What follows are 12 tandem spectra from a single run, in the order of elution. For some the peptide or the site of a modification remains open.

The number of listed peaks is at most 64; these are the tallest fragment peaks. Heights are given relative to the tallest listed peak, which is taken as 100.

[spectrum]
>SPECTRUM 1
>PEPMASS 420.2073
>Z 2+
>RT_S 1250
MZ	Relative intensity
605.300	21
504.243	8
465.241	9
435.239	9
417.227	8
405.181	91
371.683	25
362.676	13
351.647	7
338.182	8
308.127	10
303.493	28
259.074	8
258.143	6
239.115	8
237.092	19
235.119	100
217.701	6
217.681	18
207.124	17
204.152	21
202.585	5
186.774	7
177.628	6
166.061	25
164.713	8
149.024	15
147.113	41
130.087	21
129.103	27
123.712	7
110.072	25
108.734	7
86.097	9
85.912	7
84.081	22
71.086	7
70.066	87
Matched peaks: 147.113: y1+; 308.127: y2+; 405.181: y3+; 504.243: y4+; 605.300: y5+; 371.683: y6++; 235.119: b2+; 435.239: b4+; 129.103: y1-H2O+; 130.087: y1-NH3+; 362.676: y6-H2O++; 417.227: b4-H2O+; 207.124: a2+; 239.115: int(HT); 259.074: int(PC[+58.0055]); 338.182: int(HTV); 70.066: imm(P); 84.081: imm(K-NH3); 110.072: imm(H)
Candidate peptides:
1. PHTVPC[+58.0055]K (confidence 0.90)

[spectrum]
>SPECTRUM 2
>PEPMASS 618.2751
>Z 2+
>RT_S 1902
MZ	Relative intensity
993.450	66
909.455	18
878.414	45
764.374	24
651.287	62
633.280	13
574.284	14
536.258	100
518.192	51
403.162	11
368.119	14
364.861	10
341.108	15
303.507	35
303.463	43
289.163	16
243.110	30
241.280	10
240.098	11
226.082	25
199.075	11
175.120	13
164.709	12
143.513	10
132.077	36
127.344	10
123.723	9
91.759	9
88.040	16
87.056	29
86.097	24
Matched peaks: 175.120: y1+; 289.163: y2+; 536.258: y4+; 651.287: y5+; 764.374: y6+; 878.414: y7+; 993.450: y8+; 243.110: b2+; 633.280: y5-H2O+; 226.082: b2-NH3+; 341.108: b3-NH3+; 87.056: a1+; 86.097: imm(L/I); 88.040: imm(D)
Candidate peptides:
1. NQDNLDGW(kyn)NR (confidence 0.90)

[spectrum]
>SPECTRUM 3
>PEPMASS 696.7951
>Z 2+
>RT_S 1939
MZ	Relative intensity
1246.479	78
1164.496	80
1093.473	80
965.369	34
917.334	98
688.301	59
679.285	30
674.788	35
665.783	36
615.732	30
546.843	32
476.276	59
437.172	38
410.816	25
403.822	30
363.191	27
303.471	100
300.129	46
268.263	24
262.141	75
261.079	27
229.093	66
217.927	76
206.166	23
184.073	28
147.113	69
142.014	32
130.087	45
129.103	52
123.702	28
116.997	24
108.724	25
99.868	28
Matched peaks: 147.113: y1+; 262.141: y2+; 363.191: y3+; 476.276: y4+; 1093.473: y9+; 1164.496: y10+; 229.093: b2+; 300.129: b3+; 917.334: b8+; 1246.479: b11+; 129.103: y1-H2O+; 130.087: y1-NH3+
Candidate peptides:
1. NNASTEYDLTDK plus a sodium ion in place of a proton (+21.982 Da), site not determined (confidence 0.90)

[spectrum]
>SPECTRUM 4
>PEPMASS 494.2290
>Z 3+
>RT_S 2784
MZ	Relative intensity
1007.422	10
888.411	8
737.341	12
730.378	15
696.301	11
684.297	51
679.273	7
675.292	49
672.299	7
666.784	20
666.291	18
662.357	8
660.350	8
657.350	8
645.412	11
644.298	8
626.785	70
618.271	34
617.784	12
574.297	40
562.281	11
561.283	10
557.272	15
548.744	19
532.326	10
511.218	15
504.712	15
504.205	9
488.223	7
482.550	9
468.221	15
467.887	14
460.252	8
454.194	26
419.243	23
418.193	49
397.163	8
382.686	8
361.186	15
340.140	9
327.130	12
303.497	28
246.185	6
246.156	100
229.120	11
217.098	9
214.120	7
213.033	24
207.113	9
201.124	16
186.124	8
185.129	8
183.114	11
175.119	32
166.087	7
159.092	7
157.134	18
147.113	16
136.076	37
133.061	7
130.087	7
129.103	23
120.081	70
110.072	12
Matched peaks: 175.119: y1+; 246.156: y2+; 361.186: y3+; 460.252: y4+; 574.297: y5+; 548.744: y10++; 626.785: y12++; 418.193: y12+++; 684.297: y13++; 229.120: b2+; 557.272: y5-NH3+; 1007.422: y9-H2O+; 504.712: y9-NH3++; 617.784: y12-H2O++; 618.271: y12-NH3++; 675.292: y13-H2O++; 201.124: a2+; 488.223: precursor-H2O+++; 157.134: int(AL-CO); 185.129: int(AL); 186.124: int(NV-CO); 214.120: int(NV)
Candidate peptides:
1. LDGVANALDNVDAR + a calcium ion in place of two protons (+37.947 Da) (site open) (confidence 0.90)

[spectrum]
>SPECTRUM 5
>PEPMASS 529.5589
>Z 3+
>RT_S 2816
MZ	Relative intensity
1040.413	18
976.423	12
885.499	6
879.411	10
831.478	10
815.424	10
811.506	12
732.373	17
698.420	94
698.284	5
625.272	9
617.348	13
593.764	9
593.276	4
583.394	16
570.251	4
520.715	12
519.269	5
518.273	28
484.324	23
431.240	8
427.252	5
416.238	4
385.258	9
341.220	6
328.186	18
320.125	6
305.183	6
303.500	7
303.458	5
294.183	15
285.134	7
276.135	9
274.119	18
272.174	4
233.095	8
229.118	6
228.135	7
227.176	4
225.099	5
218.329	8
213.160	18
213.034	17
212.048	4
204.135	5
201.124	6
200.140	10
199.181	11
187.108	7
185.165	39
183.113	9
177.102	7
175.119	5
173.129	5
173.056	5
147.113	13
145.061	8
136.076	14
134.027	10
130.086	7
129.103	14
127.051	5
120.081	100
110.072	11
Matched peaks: 147.113: y1+; 294.183: y2+; 431.240: y3+; 518.273: y4+; 617.348: y5+; 732.373: y6+; 879.411: y7+; 1040.413: y8+; 520.715: y8++; 570.251: y9++; 173.056: b2+; 320.125: b3+; 129.103: y1-H2O+; 130.086: y1-NH3+; 976.423: y8-CH4SO+; 625.272: y10-H2O++; 145.061: a2+; 110.072: imm(H); 120.081: imm(F)
Candidate peptides:
1. DGFQVC[+58.0055]M[+15.9949]DVSHFK (confidence 0.90)

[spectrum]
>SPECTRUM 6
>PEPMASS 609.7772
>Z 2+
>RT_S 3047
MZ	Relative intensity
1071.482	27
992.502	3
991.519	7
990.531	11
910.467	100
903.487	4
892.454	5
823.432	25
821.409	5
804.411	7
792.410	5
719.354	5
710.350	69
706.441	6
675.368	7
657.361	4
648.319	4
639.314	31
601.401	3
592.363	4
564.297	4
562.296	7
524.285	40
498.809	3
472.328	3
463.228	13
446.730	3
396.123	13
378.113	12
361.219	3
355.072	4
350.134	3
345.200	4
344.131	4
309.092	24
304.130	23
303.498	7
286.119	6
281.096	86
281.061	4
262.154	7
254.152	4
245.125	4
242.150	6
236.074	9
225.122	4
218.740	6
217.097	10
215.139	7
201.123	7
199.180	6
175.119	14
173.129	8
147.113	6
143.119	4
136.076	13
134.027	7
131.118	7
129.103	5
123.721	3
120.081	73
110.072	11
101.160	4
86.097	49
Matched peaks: 175.119: y1+; 262.154: y2+; 361.219: y3+; 524.285: y4+; 639.314: y5+; 710.350: y6+; 823.432: y7+; 910.467: y8+; 1071.482: y9+; 309.092: b2+; 396.123: b3+; 245.125: y2-NH3+; 892.454: y8-H2O+; 446.730: y8-H2O++; 378.113: b3-H2O+; 281.096: a2+; 173.129: int(SL-CO); 201.123: int(SL); 350.134: int(ADY); 86.097: imm(L/I); 120.081: imm(F); 136.076: imm(Y)
Candidate peptides:
1. FC[+58.0055]SLADYVSR (confidence 0.90)

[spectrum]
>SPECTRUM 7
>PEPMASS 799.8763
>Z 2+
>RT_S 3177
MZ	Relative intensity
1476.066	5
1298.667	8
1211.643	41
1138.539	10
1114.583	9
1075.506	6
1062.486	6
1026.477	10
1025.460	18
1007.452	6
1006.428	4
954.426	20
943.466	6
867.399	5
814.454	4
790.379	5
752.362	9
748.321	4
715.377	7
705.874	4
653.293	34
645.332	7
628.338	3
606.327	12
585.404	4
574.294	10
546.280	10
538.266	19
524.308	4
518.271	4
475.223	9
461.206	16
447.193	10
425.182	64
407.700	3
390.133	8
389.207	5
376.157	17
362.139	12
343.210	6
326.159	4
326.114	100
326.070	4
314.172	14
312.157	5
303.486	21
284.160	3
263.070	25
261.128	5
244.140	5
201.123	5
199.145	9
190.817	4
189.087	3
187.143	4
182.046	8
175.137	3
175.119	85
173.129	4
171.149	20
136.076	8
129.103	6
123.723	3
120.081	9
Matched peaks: 175.119: y1+; 326.114: y2+; 425.182: y3+; 538.266: y4+; 653.293: y5+; 752.362: y6+; 867.399: y7+; 954.426: y8+; 1025.460: y9+; 1138.539: y10+; 199.145: b2+; 314.172: b3+; 461.206: b4+; 574.294: b5+; 645.332: b6+; 1007.452: y9-H2O+; 171.149: a2+; 261.128: int(M[+15.9949]L); 263.070: int(DM[+15.9949]); 362.139: int(VDM[+15.9949]); 376.157: int(DM[+15.9949]L); 447.193: int(DM[+15.9949]LA); 475.223: int(VDM[+15.9949]L)
Candidate peptides:
1. VVDM[+15.9949]LASDVDIVC[+47.9847]R (confidence 0.40)

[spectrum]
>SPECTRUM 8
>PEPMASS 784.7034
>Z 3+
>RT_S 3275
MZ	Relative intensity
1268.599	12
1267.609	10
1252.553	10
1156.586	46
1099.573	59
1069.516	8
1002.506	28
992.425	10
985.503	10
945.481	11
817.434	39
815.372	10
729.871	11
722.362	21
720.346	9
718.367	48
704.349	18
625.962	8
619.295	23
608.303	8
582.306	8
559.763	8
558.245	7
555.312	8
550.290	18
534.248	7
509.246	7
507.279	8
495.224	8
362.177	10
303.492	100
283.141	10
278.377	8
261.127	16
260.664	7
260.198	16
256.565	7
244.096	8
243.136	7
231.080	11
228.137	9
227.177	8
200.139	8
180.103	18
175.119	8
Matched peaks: 260.198: y2+; 619.295: y5+; 718.367: y6+; 817.434: y7+; 945.481: y8+; 1002.506: y9+; 1099.573: y10+; 550.290: y10++; 1156.586: y11+; 815.372: y15++; 261.127: b2+; 362.177: b3+; 509.246: b4+; 608.303: b5+; 722.362: b7+; 1252.553: b12+; 985.503: y9-NH3+; 1267.609: y12-NH3+; 704.349: b7-H2O+; 200.139: int(QV-CO); 228.137: int(QV); 243.136: int(EL); 283.141: int(QGP)
Candidate peptides:
1. IM[+15.9949]TFVGGPC[+58.0055]SQGPGQVVDDELK at M+1 (confidence 0.90)

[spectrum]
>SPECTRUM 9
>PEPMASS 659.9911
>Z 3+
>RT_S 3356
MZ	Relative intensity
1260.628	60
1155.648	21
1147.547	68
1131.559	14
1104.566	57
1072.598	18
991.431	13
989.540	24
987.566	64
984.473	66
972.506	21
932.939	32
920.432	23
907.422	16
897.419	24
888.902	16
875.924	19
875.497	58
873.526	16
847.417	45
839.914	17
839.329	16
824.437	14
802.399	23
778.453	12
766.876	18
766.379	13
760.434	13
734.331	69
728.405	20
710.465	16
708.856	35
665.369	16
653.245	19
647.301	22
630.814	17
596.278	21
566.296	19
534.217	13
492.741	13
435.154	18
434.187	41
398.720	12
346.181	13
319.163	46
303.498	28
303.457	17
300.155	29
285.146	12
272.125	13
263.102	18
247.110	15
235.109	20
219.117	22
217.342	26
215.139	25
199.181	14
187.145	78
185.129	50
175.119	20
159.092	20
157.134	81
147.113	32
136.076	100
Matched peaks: 147.113: y1+; 319.163: y3+; 434.187: y4+; 647.301: y6+; 734.331: y7+; 847.417: y8+; 984.473: y9+; 492.741: y9++; 1147.547: y10+; 1260.628: y11+; 630.814: y11++; 708.856: y13++; 766.379: y14++; 839.914: y15++; 897.419: y16++; 932.939: y17++; 185.129: b2+; 300.155: b3+; 1131.559: b10+; 888.902: y16-NH3++; 907.422: b17-H2O++; 157.134: a2+; 235.109: int(DF-CO); 263.102: int(DF); 272.125: int(DGV); 435.154: int(DFDG); 136.076: imm(Y); 766.876: y14++ isotope
Candidate peptides:
1. IADFDGVLYHISNVN(deam)GDK (confidence 0.99)

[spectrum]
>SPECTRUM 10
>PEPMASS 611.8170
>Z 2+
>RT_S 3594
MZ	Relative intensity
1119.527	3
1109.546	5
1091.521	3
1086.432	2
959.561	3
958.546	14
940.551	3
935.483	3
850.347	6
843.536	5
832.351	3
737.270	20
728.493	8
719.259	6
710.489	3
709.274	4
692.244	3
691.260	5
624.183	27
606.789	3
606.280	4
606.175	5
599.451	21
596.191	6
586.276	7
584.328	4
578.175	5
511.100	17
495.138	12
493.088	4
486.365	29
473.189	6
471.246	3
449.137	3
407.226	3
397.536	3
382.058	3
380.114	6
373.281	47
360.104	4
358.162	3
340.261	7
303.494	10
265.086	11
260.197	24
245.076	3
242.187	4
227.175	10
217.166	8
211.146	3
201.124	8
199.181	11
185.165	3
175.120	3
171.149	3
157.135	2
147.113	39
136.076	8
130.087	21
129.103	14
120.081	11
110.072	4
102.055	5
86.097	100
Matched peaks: 147.113: y1+; 260.197: y2+; 373.281: y3+; 486.365: y4+; 599.451: y5+; 728.493: y6+; 958.546: y8+; 1109.546: y9+; 265.086: b2+; 380.114: b3+; 495.138: b4+; 624.183: b5+; 737.270: b6+; 850.347: b7+; 129.103: y1-H2O+; 130.087: y1-NH3+; 242.187: y2-H2O+; 710.489: y6-H2O+; 1091.521: y9-H2O+; 606.175: b5-H2O+; 719.259: b6-H2O+; 832.351: b7-H2O+; 596.191: a5+; 709.274: a6+; 199.181: int(LI-CO); 227.175: int(LI); 245.076: int(DE); 340.261: int(LIL); 358.162: int(DEL); 360.104: int(DDE); 382.058: int(C[+47.9847]DD); 471.246: int(DELI); 473.189: int(DDEL); 511.100: int(C[+47.9847]DDE); 86.097: imm(L/I); 102.055: imm(E)
Candidate peptides:
1. IC[+47.9847]DDELILIK (confidence 0.40)

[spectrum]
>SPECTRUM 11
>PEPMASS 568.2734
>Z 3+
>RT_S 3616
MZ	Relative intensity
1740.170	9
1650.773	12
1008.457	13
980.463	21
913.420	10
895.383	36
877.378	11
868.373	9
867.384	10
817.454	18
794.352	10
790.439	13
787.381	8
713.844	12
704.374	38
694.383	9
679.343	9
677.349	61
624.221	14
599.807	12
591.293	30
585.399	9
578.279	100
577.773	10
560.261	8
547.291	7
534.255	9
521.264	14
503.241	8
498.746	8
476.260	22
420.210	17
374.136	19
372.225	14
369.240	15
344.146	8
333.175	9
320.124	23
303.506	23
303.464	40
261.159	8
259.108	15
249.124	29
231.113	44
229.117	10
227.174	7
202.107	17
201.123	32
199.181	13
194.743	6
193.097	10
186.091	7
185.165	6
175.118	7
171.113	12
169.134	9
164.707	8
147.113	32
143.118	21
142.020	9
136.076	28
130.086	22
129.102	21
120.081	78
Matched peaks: 147.113: y1+; 333.175: y3+; 420.210: y4+; 521.264: y5+; 578.279: y6+; 677.349: y7+; 790.439: y8+; 599.807: y12++; 713.844: y14++; 787.381: y15++; 129.102: y1-H2O+; 130.086: y1-NH3+; 503.241: y5-H2O+; 560.261: y6-H2O+; 591.293: y12-NH3++; 259.108: b2-H2O+; 374.136: b3-H2O+; 624.221: b5-H2O+; 895.383: b8-H2O+; 1008.457: b9-H2O+; 249.124: a2+; 143.118: int(IG-CO); 171.113: int(IG); 201.123: int(DL-CO); 229.117: int(DL); 120.081: imm(F)
Candidate peptides:
1. EFDLDIGTIVGTSGEK plus a sodium ion in place of a proton (+21.982 Da), site not determined (confidence 0.90)

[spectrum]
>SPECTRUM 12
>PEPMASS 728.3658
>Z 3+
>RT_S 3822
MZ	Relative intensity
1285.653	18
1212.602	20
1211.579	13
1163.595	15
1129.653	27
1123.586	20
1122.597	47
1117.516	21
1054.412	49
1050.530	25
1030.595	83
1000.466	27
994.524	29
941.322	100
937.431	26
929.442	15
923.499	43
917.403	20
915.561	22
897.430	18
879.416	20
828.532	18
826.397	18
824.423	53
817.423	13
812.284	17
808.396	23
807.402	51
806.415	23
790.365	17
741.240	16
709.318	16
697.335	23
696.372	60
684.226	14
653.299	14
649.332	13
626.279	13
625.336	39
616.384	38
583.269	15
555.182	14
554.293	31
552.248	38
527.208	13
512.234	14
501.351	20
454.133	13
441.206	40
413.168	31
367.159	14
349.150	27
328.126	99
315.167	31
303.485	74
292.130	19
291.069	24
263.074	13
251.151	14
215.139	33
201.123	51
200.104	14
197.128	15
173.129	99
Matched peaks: 552.248: y4+; 653.299: y5+; 790.365: y6+; 937.431: y7+; 1163.595: y9+; 367.159: b4-NH3+; 929.442: b9-H2O+; 1000.466: b10-H2O+; 806.415: b15-H2O++
Candidate peptides:
1. QPASLSTFDAILFHTPFC[+58.0055]K at M+2 (confidence 0.90)

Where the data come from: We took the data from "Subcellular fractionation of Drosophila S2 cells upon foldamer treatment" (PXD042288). Species of origin: Drosophila melanogaster. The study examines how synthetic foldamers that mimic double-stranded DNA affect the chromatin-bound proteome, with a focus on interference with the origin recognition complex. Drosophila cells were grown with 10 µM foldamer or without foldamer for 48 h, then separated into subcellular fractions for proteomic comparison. Protease for the digest: trypsin. Measured on Q Exactive HF (HCD).